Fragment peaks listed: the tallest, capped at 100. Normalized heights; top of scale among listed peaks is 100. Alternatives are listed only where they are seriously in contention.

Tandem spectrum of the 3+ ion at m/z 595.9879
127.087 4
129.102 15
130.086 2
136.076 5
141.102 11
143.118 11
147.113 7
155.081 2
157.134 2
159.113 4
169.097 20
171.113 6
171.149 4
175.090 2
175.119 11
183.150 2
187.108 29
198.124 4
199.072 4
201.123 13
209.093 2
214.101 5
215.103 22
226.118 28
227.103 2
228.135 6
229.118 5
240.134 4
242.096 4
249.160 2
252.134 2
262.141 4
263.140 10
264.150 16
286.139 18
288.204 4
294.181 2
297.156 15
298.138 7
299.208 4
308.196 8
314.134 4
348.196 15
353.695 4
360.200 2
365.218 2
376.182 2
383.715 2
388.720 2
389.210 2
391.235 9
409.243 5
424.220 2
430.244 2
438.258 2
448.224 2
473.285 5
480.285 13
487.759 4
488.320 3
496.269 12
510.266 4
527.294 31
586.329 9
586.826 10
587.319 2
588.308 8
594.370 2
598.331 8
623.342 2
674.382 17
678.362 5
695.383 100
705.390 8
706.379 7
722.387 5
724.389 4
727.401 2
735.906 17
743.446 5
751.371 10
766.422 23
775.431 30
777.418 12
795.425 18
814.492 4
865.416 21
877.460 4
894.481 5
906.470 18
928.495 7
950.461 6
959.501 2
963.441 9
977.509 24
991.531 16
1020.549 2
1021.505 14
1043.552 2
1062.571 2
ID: VSEPPLTAPQAPAPTGPR 99%
Modified residues: none
Molecular formula: C79H128N22O25
Error: -0.1 ppm
Matched intensity: 53%
Backbone bonds with an ion: 12 of 17
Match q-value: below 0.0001
Protein match: DUF4177 domain-containing protein (Pden_1927, A1B3C7)
Location: 140-157
Taxon: Paracoccus denitrificans
Precursor neutral mass: 1784.942 Da
Labelled peaks: int GP-CO (127.087), int GP (155.081), a2 (159.113), b2-H2O (169.097), y1 (175.119), b2 (187.108), int PQ-CO (198.124), int EP-H2O (209.093), int PQ (226.118), int EP (227.103), int APA (240.134), y5++ (264.150), int APQ (297.156), b3-H2O (298.138), int PPL (308.196), int SEP (314.134), y7++ (348.196), y8++ (383.715), int PPLT (409.243), int PAPTG (424.220), y4 (430.244), int PPLTA (480.285), y10-NH3++ (487.759), y10++ (496.269), y5-NH3 (510.266), y5 (527.294), y6 (598.331), b6 (623.342), y7-NH3 (678.362), y7 (695.383), b7-H2O (706.379), b7 (724.389), y15-NH3++ (727.401), y15++ (735.906), y8 (766.422), b8-H2O (777.418), b8 (795.425), y9-NH3 (877.460), y9 (894.481), y10 (991.531), b10 (1020.549), y11 (1062.571)

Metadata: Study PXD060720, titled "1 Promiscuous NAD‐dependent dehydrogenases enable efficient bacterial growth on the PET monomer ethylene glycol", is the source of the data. The sample was taken from Paracoccus denitrificans SD1. Sample details: material: cells. Proteolysis: trypsin. Recorded with HCD fragmentation (instrument: Orbitrap Exploris 480).